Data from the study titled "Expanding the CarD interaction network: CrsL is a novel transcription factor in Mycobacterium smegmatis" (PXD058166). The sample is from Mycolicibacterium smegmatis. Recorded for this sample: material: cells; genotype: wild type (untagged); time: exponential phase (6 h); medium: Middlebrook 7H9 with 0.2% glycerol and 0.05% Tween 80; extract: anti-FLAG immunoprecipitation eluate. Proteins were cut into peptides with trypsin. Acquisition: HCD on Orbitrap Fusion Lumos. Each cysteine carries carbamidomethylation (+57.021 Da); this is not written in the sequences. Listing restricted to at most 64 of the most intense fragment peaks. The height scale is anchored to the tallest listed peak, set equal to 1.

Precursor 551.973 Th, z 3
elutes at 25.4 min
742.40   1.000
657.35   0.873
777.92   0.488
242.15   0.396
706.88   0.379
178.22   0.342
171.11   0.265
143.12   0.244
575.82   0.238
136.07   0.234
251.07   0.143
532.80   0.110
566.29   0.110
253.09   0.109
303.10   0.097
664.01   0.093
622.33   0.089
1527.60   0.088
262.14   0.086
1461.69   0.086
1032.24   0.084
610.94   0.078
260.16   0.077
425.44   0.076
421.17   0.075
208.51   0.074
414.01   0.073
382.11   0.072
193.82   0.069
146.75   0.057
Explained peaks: [(575.82, "y10^2+"), (657.35, "y11^2+ +Y"), (706.88, "y12^2+ +V"), (742.40, "y13^2+ +A"), (777.92, "y14^2+ +A"), (171.11, "b2 +VA"), (242.15, "b3 +A"), (143.12, "a2"), (421.17, "int GYEA"), (136.07, "Y immonium")]
Leading candidate: VAAVYSGYEALKARR (0.90)
Mods: none
Calculated mass: 1652.8998 Da
Intensity explained: 68%
Bonds covered: 5 of 14
Order taken from the database: S6-R15